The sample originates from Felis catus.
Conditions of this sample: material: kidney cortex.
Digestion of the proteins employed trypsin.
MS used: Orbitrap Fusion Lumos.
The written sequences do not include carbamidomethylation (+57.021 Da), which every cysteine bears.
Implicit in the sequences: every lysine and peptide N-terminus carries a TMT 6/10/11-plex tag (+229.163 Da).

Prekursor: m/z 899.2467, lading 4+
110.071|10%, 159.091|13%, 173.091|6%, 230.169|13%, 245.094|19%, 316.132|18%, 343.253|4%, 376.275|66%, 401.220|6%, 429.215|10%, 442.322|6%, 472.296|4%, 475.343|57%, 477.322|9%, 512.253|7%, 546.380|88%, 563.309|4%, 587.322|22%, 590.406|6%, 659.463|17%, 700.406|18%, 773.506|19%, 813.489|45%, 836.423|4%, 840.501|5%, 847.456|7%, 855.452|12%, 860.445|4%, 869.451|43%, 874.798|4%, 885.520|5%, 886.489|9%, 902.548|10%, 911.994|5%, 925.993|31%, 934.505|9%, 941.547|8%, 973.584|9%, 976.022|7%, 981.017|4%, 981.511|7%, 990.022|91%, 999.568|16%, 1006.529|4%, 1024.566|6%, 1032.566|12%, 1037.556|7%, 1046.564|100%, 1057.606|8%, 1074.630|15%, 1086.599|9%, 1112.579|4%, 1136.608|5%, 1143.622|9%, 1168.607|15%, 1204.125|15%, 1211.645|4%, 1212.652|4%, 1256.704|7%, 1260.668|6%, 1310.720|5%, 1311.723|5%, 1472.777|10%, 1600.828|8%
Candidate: LEDILWSGLTDQHIQLPM(ox)AITAENLAVK
P(correct): 99%
Alternative assignments: -
Modified residues: oxidation on M18 | Molecular formula: C156[13C]8H267N37[15N]2O48S | Precursor error: -0.1 ppm | Bonds covered: 25 of 27 | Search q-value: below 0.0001 | From protein: Acetyl-CoA acyltransferase 2 (ACAA2, A0ABI7Y556) | Observed mass: 3592.958 Da | Order taken from the database: T10-D11, P17-M18
Identified fragments:
| m/z | ion |
|---|---|
| 110.071 | immonium H |
| 159.091 | immonium W |
| 173.091 | int. TA |
| 230.169 | whole tag |
| 245.094 | int. PM(ox) |
| 316.132 | int. PM(ox)A |
| 343.253 | b1 |
| 376.275 | y1 |
| 429.215 | int. LPM(ox)A |
| 472.296 | b2 |
| 475.343 | y2 |
| 546.380 | y3 |
| 587.322 | b3 |
| 659.463 | y4 |
| 700.406 | b4 |
| 773.506 | y5 |
| 813.489 | b5 |
| 860.445 | b13-H2O 2+ |
| 869.451 | b13 2+ |
| 885.520 | y6-NH3 |
| 902.548 | y6 |
| 925.993 | b14 2+ |
| 973.584 | y7 |
| 981.017 | b15-H2O 2+ |
| 981.511 | b15-NH3 2+ |
| 990.022 | b15 2+ |
| 999.568 | b6 |
| 1037.556 | b16-H2O 2+ |
| 1046.564 | b16 2+ |
| 1057.606 | y8-NH3 |
| 1074.630 | y8 |
| 1086.599 | b7 |
| 1143.622 | b8 |
| 1168.607 | b18 2+ |
| 1204.125 | b19 2+ |
| 1256.704 | b9 |
| 1260.668 | b20 2+ |
| 1472.777 | b11 |
| 1600.828 | b12 |